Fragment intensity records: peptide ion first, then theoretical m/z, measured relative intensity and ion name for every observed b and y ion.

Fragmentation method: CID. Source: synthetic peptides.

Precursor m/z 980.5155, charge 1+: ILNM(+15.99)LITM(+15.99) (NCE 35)
341.218 10 b(3)
380.185 30 y(3)
488.254 270 b(4)
493.269 40 y(4)
601.338 490 b(5)
640.304 80 y(5)
714.422 999 b(6)
754.347 190 y(6)
815.470 589 b(7)
867.431 30 y(7)

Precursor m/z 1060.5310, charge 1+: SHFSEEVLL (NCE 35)
372.167 20 b(3)
459.199 10 b(4)
588.241 40 b(5)
689.372 20 y(6)
717.284 190 b(6)
816.352 829 b(7)
836.440 10 y(7)
929.436 999 b(8)

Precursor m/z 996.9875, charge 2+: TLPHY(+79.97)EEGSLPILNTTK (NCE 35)
463.251 30 y(4)
576.335 60 y(5)
692.280 20 b(5)
786.472 240 y(7)
821.323 20 b(6)
841.395 50 y(14)++
889.922 999 y(15)++
899.556 50 y(8)
946.464 10 y(16)++
950.366 50 b(7)
986.588 20 y(9)
1007.387 10 b(8)
1043.609 80 y(10)
1094.419 30 b(9)
1172.652 40 y(11)
1207.503 90 b(10)
1301.695 50 y(12)
1417.640 50 b(12)
1530.724 30 b(13)
1544.724 60 y(13)
1644.767 20 b(14)
1681.783 10 y(14)

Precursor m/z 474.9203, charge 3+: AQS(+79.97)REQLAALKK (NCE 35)
147.113 100 y(1)
200.103 120 b(2)
230.168 20 y(4)++
262.105 10 b(4)++
265.687 90 y(5)++
275.208 100 y(2)
322.229 110 y(6)++
326.626 60 b(5)++
367.101 60 b(3)
386.258 110 y(7)++
388.292 150 y(3)
390.655 370 b(6)++
447.197 589 b(7)++
450.779 70 y(8)++
459.329 739 y(4)
482.716 70 b(8)++
518.235 70 b(9)++
523.202 20 b(4)
528.830 180 y(9)++
530.366 999 y(5)
574.777 70 b(10)++
612.329 529 y(10)++
638.824 60 b(11)++
643.450 390 y(6)
652.245 100 b(5)
676.358 20 y(11)++
771.509 40 y(7)
780.304 140 b(6)
893.388 20 b(7)
1035.462 20 b(9)
1148.546 40 b(10)

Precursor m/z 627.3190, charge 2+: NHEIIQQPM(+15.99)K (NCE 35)
252.109 638 b(2)
294.148 42 y(2)
381.152 531 b(3)
391.201 574 y(3)
494.236 468 b(4)
501.768 106 y(8)++
519.260 170 y(4)
570.298 425 y(9)++
607.320 361 b(5)
647.318 319 y(5)
735.378 255 b(6)
760.402 765 y(6)
863.437 468 b(7)
873.486 808 y(7)
1002.529 999 y(8)
1107.525 64 b(9)

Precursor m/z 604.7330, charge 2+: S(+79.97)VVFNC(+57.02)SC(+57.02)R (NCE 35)
175.119 30 y(1)
267.074 70 b(2)
335.150 80 y(2)
348.631 20 y(5)++
366.142 639 b(3)
422.182 190 y(3)
471.700 190 y(7)++
513.211 150 b(4)
521.234 20 y(8)++
582.212 320 y(4)
627.254 50 b(5)
696.255 450 y(5)
787.284 40 b(6)
843.324 999 y(6)
942.392 220 y(7)

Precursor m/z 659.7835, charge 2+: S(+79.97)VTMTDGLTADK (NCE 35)
262.140 120 y(2)
267.074 160 b(2)
302.669 30 y(6)++
333.177 130 y(3)
368.122 280 b(3)
410.706 10 y(8)++
434.225 390 y(4)
476.226 30 y(9)++
499.162 110 b(4)
526.750 80 y(10)++
547.309 70 y(5)
576.284 40 y(11)++
600.210 140 b(5)
604.330 380 y(6)
715.237 80 b(6)
719.357 350 y(7)
772.258 20 b(7)
820.405 999 y(8)
885.342 50 b(8)
951.445 450 y(9)
986.390 50 b(9)
1052.493 599 y(10)
1057.427 40 b(10)
1172.454 40 b(11)

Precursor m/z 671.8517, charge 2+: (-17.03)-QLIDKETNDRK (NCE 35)
225.123 20 b(2)
303.214 719 y(2)
338.207 70 b(3)
355.690 80 b(6)++
381.691 180 y(6)++
406.213 40 b(7)++
418.241 310 y(3)
445.738 969 y(7)++
453.234 80 b(4)
463.235 40 b(8)++
503.252 270 y(8)++
520.748 70 b(9)++
532.284 230 y(4)
559.794 220 y(9)++
581.329 200 b(5)
598.799 929 b(10)++
616.336 300 y(10)++
633.331 799 y(5)
710.372 430 b(6)
762.374 999 y(6)
811.420 170 b(7)
890.469 200 y(7)
925.463 300 b(8)
1005.496 200 y(8)
1040.490 879 b(9)
1118.580 10 y(9)
1196.591 100 b(10)

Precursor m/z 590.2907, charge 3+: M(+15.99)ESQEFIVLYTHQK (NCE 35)
257.143 19 y(4)++
275.171 57 y(2)
277.085 94 b(2)
338.674 38 y(5)++
395.216 94 y(6)++
412.230 38 y(3)
444.751 226 y(7)++
492.176 38 b(4)
501.293 94 y(8)++
513.278 113 y(4)
574.827 94 y(9)++
621.218 38 b(5)
639.348 94 y(10)++
676.341 283 y(5)
703.377 151 y(11)++
746.893 999 y(12)++
747.850 151 b(12)++
768.287 94 b(6)
789.425 245 y(6)
811.880 189 b(13)++
881.371 132 b(7)
888.494 132 y(7)
980.439 94 b(8)

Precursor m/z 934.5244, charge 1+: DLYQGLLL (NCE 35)
392.182 10 b(3)
520.240 20 b(4)
543.350 80 y(5)
577.262 50 b(5)
690.346 420 b(6)
706.413 70 y(6)
803.430 999 b(7)

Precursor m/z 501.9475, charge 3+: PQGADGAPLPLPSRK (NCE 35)
226.119 80 b(2)
244.153 50 y(4)++
283.140 20 b(3)
349.221 519 y(6)++
354.177 30 b(4)
390.246 40 y(3)
454.290 180 y(8)++
469.204 130 b(5)
487.299 709 y(4)
489.808 50 y(9)++
518.319 160 y(10)++
526.226 30 b(6)
575.833 60 y(11)++
597.263 729 b(7)
600.383 80 y(5)
611.351 40 y(12)++
639.862 749 y(13)++
679.365 30 b(14)++
694.315 20 b(8)
697.436 999 y(6)
703.891 100 y(14)++
807.400 490 b(9)
810.520 30 y(7)
907.572 20 y(8)

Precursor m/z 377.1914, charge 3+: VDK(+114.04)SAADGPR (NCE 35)
175.119 50 y(1)
215.103 60 b(2)
222.614 160 y(4)++
229.124 40 b(3)++
258.132 170 y(5)++
272.172 170 y(2)
272.640 30 b(4)++
293.651 270 y(6)++
308.158 210 b(5)++
329.193 979 y(3)
337.167 100 y(7)++
343.677 490 b(6)++
401.190 440 b(7)++
429.701 100 b(8)++
444.220 999 y(4)
457.241 90 b(3)
458.236 170 y(8)++
478.228 60 b(9)++
515.257 699 y(5)
544.273 40 b(4)
586.294 40 y(6)
615.310 170 b(5)
673.326 30 y(7)
686.347 100 b(6)

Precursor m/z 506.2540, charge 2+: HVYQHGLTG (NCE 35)
177.087 53 y(2)
237.135 250 b(2)
290.171 26 y(3)
333.161 105 b(5)++
347.193 53 y(4)
361.672 644 b(6)++
400.198 39 b(3)
418.214 999 b(7)++
468.738 802 b(8)++
484.251 315 y(5)
528.257 66 b(4)
612.310 13 y(6)
665.315 197 b(5)
722.337 39 b(6)
775.373 408 y(7)
835.421 66 b(7)
874.442 79 y(8)